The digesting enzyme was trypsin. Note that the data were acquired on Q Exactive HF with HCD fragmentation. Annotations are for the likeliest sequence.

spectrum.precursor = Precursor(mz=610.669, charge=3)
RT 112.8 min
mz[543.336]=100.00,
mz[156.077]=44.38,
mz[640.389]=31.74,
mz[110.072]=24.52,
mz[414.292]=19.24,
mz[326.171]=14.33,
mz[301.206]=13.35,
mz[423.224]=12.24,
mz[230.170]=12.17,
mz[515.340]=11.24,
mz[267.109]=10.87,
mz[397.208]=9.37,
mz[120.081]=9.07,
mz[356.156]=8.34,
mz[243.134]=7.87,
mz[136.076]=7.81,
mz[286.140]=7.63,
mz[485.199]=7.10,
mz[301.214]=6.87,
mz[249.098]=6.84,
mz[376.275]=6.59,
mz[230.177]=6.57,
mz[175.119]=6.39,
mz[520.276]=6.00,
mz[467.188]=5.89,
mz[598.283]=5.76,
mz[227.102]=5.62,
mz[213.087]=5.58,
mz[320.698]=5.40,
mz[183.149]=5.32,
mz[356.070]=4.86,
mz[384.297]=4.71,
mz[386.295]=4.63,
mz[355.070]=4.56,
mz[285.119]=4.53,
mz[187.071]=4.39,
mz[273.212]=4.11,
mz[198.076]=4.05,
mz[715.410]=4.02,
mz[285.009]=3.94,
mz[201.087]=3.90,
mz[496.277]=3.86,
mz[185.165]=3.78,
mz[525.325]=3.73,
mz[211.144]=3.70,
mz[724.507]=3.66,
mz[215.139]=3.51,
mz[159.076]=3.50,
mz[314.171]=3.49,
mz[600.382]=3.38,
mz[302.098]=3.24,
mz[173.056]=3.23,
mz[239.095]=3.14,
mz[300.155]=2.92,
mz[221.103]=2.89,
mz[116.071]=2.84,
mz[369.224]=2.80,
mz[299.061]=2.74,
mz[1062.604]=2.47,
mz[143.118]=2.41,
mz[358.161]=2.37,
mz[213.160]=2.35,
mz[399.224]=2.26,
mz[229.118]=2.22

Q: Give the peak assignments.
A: 110.072: imm(H); 156.077: y1; 159.076: int. DA-CO; 183.149: int. PL-CO; 185.165: int. VI-CO; 187.071: int. DA; 201.087: int. EA; 211.144: int. PL; 213.160: int. VI; 215.139: int. IE-CO; 227.102: int. EP; 229.118: int. LD; 230.170: tag ion; 243.134: int. IE; 267.109: y2-H2O; 273.212: a1; 285.119: y2; 286.140: int. DAV; 300.155: int. LDA; 301.206: b1; 314.171: int. IEA; 326.171: int. PLD; 356.156: y3; 386.295: a2; 397.208: int. PLDA; 399.224: int. LDAV; 414.292: b2; 423.224: int. PPLD; 467.188: y4-H2O; 485.199: y4; 496.277: int. PLDAV; 515.340: a3; 520.276: int. PPPLD; 525.325: b3-H2O; 543.336: b3; 598.283: y5; 640.389: b4; 1062.604: b8

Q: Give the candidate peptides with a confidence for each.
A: {"(+229.16)-AIEPPPLDAVIEAEH": "99%"}

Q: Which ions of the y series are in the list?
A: y1, y2, y3, y4 and y5.

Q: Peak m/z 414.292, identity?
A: The m/z 414.292 peak is b2, meaning the first 2 residues (AI), charge 1+.

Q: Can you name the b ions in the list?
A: b1, b2, b3, b4 and b8.

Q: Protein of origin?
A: ATP-dependent RNA helicase A (DHX9, Q08211), residues 820 to 834.